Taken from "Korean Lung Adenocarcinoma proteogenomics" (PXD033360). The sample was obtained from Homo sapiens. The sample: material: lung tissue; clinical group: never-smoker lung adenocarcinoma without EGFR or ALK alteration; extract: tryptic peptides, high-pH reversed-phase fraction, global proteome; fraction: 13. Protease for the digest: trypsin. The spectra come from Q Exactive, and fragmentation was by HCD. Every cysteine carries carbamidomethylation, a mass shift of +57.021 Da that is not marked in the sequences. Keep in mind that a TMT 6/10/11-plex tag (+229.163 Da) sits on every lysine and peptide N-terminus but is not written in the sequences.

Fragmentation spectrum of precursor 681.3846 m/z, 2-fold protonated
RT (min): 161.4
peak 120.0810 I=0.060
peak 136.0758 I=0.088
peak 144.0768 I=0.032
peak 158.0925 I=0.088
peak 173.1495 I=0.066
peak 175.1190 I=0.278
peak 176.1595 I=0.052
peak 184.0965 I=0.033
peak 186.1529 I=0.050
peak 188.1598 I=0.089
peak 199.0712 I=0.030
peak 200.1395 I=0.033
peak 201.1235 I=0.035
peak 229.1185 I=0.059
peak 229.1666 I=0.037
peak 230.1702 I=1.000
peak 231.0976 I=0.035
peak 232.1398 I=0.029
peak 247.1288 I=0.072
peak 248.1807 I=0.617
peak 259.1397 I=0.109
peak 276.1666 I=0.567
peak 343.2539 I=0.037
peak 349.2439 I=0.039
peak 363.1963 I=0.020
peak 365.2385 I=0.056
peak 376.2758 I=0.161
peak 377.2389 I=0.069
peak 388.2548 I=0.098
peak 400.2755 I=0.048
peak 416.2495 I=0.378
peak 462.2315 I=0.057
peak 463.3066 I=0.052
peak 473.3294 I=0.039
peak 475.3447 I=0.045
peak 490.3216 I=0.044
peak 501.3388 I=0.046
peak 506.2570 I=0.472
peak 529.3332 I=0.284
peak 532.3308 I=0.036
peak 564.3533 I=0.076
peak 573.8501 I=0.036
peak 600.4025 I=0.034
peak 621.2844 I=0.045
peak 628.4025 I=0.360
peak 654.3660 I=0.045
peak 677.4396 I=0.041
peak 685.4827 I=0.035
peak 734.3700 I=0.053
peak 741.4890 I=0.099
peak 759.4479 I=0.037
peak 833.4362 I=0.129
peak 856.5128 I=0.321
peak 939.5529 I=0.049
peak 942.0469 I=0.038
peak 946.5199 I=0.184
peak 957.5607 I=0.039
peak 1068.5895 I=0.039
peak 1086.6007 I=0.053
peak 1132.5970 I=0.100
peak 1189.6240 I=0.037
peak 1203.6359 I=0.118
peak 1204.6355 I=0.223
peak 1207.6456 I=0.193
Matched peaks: 175.1190: y1+ | 276.1666: y2+ | 506.2570: y4+ | 621.2844: y5+ | 734.3700: y6+ | 833.4362: y7+ | 946.5199: y8+ | 416.2495: b1+ | 529.3332: b2+ | 628.4025: b3+ | 741.4890: b4+ | 856.5128: b5+ | 957.5607: b6+ | 1086.6007: b7+ | 158.0925: y1-NH3+ | 259.1397: y2-NH3+ | 939.5529: b6-H2O+ | 1068.5895: b7-H2O+ | 388.2548: a1+ | 501.3388: a2+ | 600.4025: a3+ | 201.1235: internal-LD-CO | 229.1185: internal-LD | 231.0976: internal-TE | 230.1702: whole tag
Possible identities:
1. WLVLDTETR, probability 0.99
Chemical formula: C59[13C]4H101N14[15N]O18; Matched intensity: 62%; Bond coverage: 8 of 8; Source protein: Echinoderm microtubule-associated protein-like 3 (EML3, Q32P44); Precursor neutral mass: 1360.755 Da; Stretches of unproven order: none